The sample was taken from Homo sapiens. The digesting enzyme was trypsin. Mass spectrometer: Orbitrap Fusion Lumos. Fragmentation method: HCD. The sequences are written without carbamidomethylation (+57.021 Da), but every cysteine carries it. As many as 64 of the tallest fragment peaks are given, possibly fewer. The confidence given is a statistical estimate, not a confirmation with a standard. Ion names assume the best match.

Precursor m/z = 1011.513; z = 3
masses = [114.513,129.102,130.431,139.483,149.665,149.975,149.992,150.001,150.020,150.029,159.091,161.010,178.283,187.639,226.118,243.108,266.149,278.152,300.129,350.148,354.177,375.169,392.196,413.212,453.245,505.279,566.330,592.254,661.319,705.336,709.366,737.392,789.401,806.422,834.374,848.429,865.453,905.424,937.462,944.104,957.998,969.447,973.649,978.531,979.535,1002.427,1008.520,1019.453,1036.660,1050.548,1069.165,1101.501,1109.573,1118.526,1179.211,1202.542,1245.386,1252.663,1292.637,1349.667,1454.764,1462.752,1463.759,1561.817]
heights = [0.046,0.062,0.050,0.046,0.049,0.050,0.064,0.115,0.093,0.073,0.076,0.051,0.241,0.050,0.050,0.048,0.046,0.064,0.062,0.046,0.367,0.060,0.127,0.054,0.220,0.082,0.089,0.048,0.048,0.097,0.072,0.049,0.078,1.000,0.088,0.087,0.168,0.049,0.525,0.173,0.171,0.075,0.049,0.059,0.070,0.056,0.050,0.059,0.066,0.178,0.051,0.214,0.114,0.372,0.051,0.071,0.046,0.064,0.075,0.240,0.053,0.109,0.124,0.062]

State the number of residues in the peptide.
27 residues in total.

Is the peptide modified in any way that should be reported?
None to report.

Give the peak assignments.
  278.15 y2 +MK
  392.20 y3 +N
  505.28 y4 +L
  709.37 y6 +GF
  806.42 y7 +P
  937.46 y8 +M
  1050.55 y9 +I
  1292.64 y11 +NQ
  1349.67 y12 +G
  1462.75 y13 +L
  1561.82 y14 +V
  958.00 y18^2+
  350.15 b2 +YW
  592.25 b4 +QN
  705.34 b5 +L
  834.37 b6 +E
  905.42 b7 +A
  1019.45 b8 +N
  1118.53 b9 +V
  129.10 y1-H2O
  375.17 y3-NH3
  789.40 y7-NH3
  1002.43 b8-NH3
  1101.50 b9-NH3
  226.12 int(PGA)
  243.11 int(QN)
  300.13 int(GNQ)
  354.18 int(PGAQ)
  413.21 int(LGNQ)
  453.25 int(PGAQV)
  566.33 int(PGAQVL)
  159.09 imm(W)
  1463.76 y13 M+1

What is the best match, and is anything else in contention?
YWQNLEANVPGAQVLGNQIMPGFLNMK
Est. probability: 99%